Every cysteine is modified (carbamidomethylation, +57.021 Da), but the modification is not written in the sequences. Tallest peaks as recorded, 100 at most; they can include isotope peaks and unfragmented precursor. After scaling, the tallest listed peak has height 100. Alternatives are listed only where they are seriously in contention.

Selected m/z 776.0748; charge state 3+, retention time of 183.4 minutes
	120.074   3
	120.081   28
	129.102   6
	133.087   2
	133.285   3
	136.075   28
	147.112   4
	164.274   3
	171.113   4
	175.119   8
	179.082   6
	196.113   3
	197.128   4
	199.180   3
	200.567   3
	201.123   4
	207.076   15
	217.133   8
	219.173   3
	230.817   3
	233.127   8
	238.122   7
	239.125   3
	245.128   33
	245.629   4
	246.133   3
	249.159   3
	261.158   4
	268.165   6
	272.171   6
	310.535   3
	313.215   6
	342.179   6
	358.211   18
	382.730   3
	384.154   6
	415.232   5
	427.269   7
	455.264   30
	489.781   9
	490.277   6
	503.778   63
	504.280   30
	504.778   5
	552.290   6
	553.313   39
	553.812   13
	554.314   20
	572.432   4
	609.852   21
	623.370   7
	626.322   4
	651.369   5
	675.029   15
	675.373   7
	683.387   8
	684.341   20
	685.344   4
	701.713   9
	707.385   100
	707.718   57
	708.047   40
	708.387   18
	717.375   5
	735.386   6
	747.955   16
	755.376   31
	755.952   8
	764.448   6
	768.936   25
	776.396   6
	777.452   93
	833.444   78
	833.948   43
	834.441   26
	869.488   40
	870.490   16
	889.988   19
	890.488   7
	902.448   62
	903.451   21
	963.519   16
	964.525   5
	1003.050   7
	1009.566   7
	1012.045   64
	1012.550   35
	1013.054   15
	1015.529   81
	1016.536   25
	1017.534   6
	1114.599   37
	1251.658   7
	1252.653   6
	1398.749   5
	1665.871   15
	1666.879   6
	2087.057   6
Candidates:
  [+43.0058]-YPPFLPVAFHVLFASSHTPR [99%]
Molecular formula: C113H160N28O26
Calculated mass: 2325.2059 Da
Precursor error: -1.4 ppm
Taxon: Homo sapiens
Residues the ladder does not order: P6-V7, A8-F9, S15-T18
Annotated peaks:
| m/z | ion |
|---|---|
| 120.081 | immonium F |
| 136.075 | immonium Y |
| 171.113 | int VA |
| 175.119 | y1 |
| 179.082 | a1 |
| 197.128 | int PV |
| 207.076 | b1 |
| 217.133 | int PF-CO |
| 245.128 | int PF |
| 246.133 | int PF M+1 |
| 261.158 | int FL |
| 268.165 | int PVA |
| 272.171 | y2 |
| 342.179 | int PPF |
| 358.211 | int PFL |
| 415.232 | int PVAF |
| 455.264 | int PPFL |
| 552.290 | int PVAFH |
| 675.029 | y18³⁺ |
| 684.341 | y6 |
| 685.344 | y6 M+1 |
| 707.385 | y19³⁺ |
| 707.718 | y19³⁺ M+1 |
| 708.047 | y19³⁺ M+2 |
| 708.387 | y19³⁺ M+3 |
| 735.386 | y13²⁺ |
| 755.376 | y7 |
| 833.444 | y15²⁺ |
| 833.948 | y15²⁺ M+1 |
| 889.988 | y16²⁺ |
| 890.488 | y16²⁺ M+1 |
| 902.448 | y8 |
| 903.451 | y8 M+1 |
| 963.519 | y17²⁺ |
| 1003.050 | y18-H2O²⁺ |
| 1012.045 | y18²⁺ |
| 1012.550 | y18²⁺ M+1 |
| 1013.054 | y18²⁺ M+2 |
| 1015.529 | y9 |
| 1016.536 | y9 M+1 |
| 1017.534 | y9 M+2 |
| 1114.599 | y10 |
| 1251.658 | y11 |
| 1252.653 | y11 M+1 |
| 1665.871 | y15 |
| 1666.879 | y15 M+1 |

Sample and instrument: The sample originates from Homo sapiens. The sample: run type: fraction series; strain: HEK293; material: cells; dose: 1 mg peptide; fraction: 06. Proteins were subjected to digestion with trypsin. Fragmentation was carried out by HCD.